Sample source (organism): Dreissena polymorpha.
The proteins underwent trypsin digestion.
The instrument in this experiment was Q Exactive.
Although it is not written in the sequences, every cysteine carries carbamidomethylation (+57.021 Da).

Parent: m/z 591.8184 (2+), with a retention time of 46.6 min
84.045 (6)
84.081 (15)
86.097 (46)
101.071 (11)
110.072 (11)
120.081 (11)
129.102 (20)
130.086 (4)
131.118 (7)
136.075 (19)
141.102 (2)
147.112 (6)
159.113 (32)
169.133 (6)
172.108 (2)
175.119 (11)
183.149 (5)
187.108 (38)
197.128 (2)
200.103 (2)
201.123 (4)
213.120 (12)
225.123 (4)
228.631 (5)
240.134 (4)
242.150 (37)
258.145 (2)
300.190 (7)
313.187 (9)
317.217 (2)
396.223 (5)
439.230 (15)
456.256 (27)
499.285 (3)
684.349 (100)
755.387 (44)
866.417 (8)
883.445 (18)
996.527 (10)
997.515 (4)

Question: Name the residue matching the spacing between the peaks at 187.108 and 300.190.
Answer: A difference of 113.082 is observed; it matches leucine or isoleucine (L/I), residue mass 113.084.

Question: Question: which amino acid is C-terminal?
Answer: R = arginine.

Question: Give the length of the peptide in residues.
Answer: It has 11 residues.

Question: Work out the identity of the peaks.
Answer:
175.119	y1
456.256	y4
684.349	y6
755.387	y7
883.445	y8
996.527	y9
187.108	b2
300.190	b3
499.285	b5
439.230	y4-17
866.417	y8-17
159.113	a2
172.108	int QA-28
200.103	int QA
242.150	int LQ
313.187	int LQA
84.045	imm(Q-17)
86.097	imm(L/I)
101.071	imm(Q)

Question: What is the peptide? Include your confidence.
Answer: SVLQAPMPPSR (very high)

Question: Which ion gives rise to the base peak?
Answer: The identity of the m/z 684.349 peak is y6: the last 6 residues (PMPPSR), charge 1+.

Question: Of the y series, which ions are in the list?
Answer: y1, y4, y6, y7, y8 and y9.

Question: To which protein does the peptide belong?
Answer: Septin (DPMN_159526, A0A9D4IMX2), residues 19 to 29.